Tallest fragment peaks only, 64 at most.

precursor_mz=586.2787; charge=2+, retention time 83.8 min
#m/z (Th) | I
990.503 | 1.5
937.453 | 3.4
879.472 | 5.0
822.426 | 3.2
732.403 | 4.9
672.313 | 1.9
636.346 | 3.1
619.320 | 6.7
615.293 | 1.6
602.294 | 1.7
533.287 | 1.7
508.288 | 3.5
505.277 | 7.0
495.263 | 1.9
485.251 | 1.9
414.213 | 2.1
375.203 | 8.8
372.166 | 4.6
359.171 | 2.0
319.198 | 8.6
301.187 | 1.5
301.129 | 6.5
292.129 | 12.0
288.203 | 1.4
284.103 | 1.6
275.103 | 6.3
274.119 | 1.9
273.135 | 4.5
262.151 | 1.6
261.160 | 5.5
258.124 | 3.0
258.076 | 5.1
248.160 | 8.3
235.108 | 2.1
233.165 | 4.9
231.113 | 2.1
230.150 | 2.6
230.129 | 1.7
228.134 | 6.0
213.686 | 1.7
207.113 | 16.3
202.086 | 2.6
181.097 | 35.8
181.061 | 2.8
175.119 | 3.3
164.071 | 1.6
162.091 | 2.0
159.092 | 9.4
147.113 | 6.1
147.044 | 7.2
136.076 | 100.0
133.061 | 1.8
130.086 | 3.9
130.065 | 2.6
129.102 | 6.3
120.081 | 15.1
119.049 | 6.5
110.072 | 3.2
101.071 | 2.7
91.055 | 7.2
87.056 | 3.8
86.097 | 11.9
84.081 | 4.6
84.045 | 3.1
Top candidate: SFDWQFVSR
Probability: 99%
Competing matches: nothing close
Monoisotopic mass: 1170.5458 Da | Precursor mass error: -2.5 ppm | Cleavages seen: 6 of 8 | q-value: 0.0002 | Observed mass: 1170.543 Da | Residues the ladder does not order: S1-F2, F6-V7
Explained peaks: 207.113 -> a_2, 120.081 -> imm F, 159.092 -> imm W, 619.320 -> y_5-17, 508.288 -> y_4, 937.453 -> y_7, 175.119 -> y_1, 822.426 -> y_6, 636.346 -> y_5, 84.045 -> imm Q-17, 101.071 -> imm Q, 235.108 -> b_2, 262.151 -> y_2
Likely also present: YQFLNWATK (2+), giving 147.113 -> y_1, 248.160 -> y_2, 292.129 -> b_2, 319.198 -> y_3, 505.277 -> y_4, 732.403 -> y_6, 879.472 -> y_7

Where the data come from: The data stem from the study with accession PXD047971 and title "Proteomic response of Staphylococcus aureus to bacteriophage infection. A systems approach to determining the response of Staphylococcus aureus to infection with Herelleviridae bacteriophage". Organism(s): Staphylococcus aureus. The sample: strain: SA191REV (sequence type 239); material: cells; medium: LB. Proteins were subjected to digestion with trypsin. For these measurements the instrument was Q Exactive HF.